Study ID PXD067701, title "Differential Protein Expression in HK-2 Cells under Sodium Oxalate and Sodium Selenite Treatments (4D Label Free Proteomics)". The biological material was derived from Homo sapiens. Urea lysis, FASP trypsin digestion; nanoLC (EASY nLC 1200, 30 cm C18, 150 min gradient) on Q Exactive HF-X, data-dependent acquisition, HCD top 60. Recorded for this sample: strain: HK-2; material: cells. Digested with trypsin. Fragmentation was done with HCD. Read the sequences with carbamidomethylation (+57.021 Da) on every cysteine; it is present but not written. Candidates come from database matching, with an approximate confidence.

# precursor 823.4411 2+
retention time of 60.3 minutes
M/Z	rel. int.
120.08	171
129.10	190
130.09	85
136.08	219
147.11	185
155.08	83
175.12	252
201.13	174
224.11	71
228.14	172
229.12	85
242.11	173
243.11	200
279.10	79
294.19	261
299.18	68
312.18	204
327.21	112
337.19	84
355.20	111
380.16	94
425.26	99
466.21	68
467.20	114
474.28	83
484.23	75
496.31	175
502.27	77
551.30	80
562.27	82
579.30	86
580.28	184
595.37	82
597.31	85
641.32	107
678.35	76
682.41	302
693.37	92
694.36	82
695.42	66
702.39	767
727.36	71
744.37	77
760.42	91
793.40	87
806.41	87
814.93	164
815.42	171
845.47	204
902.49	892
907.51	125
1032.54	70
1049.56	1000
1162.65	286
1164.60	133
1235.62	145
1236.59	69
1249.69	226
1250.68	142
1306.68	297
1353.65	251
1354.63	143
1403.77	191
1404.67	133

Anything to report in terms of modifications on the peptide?
No, none.

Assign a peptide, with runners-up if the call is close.
AGNPGSLFGYSVALHR
Chance of being right: 99%
Runners-up: none found

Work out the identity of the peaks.
175.12 y1 +R | 312.18 y2 +H | 425.26 y3 +L | 496.31 y4 +A | 595.37 y5 +V | 682.41 y6 +S | 845.47 y7 +Y | 902.49 y8 +G | 1049.56 y9 +F | 1162.65 y10 +L | 1249.69 y11 +S | 1403.77 y13 +PG | 702.39 y13++ | 243.11 b3 +AGN | 597.31 b7 | 744.37 b8 +F | 1032.54 y9-NH3 | 693.37 y13-H2O++ | 380.16 b5-NH3 | 466.21 b6-H2O | 467.20 b6-NH3 | 579.30 b7-H2O | 580.28 b7-NH3 | 727.36 b8-NH3 | 814.93 precursor-NH3++ | 155.08 PG internal | 201.13 SL internal | 224.11 PGS-H2O internal | 242.11 PGS internal | 355.20 PGSL internal | 120.08 imm. F | 136.08 imm. Y

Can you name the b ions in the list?
b3, b7 and b8.

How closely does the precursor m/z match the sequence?
With a calculated m/z of 823.4259, the error comes to +18.5 ppm.